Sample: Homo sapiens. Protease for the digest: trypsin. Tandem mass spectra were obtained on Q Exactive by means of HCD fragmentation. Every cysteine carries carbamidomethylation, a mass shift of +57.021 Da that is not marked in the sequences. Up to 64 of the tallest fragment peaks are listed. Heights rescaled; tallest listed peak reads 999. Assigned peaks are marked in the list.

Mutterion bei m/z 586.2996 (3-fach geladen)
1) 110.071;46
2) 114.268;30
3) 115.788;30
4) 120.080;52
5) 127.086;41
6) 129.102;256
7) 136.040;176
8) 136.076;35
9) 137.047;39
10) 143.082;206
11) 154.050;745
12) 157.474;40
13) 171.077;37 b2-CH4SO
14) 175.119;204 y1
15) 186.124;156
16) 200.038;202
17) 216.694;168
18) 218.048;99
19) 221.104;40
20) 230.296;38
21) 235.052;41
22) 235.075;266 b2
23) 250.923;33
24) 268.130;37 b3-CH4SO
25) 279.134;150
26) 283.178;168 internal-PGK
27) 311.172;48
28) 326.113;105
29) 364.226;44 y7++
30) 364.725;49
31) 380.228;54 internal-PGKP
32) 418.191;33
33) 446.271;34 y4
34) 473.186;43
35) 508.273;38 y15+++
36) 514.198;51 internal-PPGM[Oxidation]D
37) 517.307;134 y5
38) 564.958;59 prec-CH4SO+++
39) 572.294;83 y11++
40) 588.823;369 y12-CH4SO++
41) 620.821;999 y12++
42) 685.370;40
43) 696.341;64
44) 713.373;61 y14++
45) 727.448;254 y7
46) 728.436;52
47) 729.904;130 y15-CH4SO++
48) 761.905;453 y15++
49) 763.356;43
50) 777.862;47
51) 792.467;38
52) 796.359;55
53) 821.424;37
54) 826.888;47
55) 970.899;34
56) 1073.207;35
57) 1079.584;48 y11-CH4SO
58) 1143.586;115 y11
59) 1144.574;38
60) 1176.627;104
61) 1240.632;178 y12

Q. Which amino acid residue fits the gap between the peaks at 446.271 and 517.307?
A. gap=71.036; residue=alanine (A); residue mass=71.037

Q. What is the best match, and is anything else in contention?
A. SM[Oxidation]PGKPPGM[Oxidation]DPIASALR (high)